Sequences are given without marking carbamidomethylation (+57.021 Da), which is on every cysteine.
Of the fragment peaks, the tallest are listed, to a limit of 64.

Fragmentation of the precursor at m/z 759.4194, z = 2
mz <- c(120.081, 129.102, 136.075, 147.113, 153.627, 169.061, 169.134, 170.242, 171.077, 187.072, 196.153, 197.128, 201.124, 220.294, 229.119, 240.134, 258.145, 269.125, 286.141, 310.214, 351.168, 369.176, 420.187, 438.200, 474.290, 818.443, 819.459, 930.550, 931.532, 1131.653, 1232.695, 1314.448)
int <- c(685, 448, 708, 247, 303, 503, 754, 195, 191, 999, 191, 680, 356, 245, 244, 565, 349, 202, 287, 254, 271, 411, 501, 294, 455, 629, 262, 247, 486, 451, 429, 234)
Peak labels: 187.07 b2, 818.44 y7, 169.06 b2-18, 931.53 y8, 474.29 y4, 1131.65 y10, 129.10 y1-18, 1232.70 y11, 369.18 b4-18, 201.12 internal VT, 258.15 a3, 286.14 b3, 147.11 y1, 229.12 internal IN(+0.98)
Sequences that fit: {"EGVTSLICAIN(+0.98)VLK": 0.95}
PTMs: deamidation on N11
Bonds covered: 7 of 13
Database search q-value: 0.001

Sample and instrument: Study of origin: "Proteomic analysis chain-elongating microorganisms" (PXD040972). Peptides were produced with trypsin as the protease. Spectra were recorded on Q Exactive using HCD fragmentation.